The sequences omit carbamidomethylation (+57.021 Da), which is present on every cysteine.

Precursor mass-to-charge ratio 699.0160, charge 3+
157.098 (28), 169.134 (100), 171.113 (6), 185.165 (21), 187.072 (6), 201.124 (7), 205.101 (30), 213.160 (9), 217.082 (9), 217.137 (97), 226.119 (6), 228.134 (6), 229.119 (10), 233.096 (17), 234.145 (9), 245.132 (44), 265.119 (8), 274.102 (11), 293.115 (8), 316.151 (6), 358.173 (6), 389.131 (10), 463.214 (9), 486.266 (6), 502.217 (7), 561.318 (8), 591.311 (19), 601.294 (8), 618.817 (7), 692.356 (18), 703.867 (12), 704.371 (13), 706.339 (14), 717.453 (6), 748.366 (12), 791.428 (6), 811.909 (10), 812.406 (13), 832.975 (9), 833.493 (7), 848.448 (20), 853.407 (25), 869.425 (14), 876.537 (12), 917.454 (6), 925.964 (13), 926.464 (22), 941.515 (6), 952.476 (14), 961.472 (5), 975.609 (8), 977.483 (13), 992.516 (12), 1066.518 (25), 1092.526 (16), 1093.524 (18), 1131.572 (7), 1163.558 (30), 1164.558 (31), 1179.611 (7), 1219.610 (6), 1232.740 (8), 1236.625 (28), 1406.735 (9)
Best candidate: LMLDSEGLGLNVFDKNDKS (confident)
Mods: none
Formula: C90H147N23O32S
Bonds covered: 13 of 18
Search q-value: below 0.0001
Precursor neutral mass: 2094.026 Da
Fragment annotation:
- 217.137: a2
- 245.132: b2
- 1236.625: y11
- 853.407: y7
- 1066.518: y9
- 926.464: y17²⁺ isotope
- 591.311: y5
- 869.425: y16²⁺
- 952.476: y8
- 706.339: y6
- 925.964: y17²⁺
- 812.406: y15²⁺ isotope
- 704.371: y13²⁺ isotope
- 703.867: y13²⁺
- 274.102: internal SEG
- 811.909: y15²⁺
- 389.131: internal DSEG
- 1406.735: y13
- 463.214: y4
- 234.145: y2
- 1179.611: y10
- 618.817: y11²⁺
- 228.134: internal GLG
- 917.454: y17-NH3²⁺
- 316.151: internal LDS
- 486.266: internal KNDK
- 358.173: internal DKN
Further peaks fit a co-eluting peptide: TMADEGVMSLWR/2 at m/z 698.32, with b2 233.096, y4 561.318, y5 692.356, y6 791.428, y7 848.448, y8 977.483, y10 1163.558

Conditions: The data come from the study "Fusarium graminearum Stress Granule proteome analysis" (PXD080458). Sample origin: Fusarium graminearum. The sample: extract: stress granule-enriched fraction. Cleavage enzyme: trypsin. These spectra were measured on Q Exactive.